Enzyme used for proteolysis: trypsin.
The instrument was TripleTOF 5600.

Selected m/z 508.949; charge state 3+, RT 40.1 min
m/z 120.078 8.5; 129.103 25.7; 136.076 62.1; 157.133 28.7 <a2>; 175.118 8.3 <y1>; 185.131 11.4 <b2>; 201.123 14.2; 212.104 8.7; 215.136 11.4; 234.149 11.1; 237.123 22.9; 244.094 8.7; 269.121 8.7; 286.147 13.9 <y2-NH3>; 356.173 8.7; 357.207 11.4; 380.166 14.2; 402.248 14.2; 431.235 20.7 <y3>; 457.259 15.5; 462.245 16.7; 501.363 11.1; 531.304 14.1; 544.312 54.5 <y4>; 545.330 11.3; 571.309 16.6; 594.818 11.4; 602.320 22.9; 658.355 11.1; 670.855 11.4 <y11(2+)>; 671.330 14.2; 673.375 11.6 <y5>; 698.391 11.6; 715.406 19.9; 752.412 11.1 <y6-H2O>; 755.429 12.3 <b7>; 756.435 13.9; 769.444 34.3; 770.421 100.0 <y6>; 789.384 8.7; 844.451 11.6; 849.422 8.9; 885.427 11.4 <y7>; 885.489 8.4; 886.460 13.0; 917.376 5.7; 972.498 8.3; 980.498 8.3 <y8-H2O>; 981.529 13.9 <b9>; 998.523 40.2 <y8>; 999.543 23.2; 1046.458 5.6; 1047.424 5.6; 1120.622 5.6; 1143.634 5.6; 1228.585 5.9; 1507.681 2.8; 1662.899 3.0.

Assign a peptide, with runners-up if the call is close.
#1 ALDVKLDPELQQR | confident

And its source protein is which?
Golgi apparatus protein 1 (A0A8C2IN92), residues 590 to 602; the same sequence is also encoded elsewhere (other genes: 32).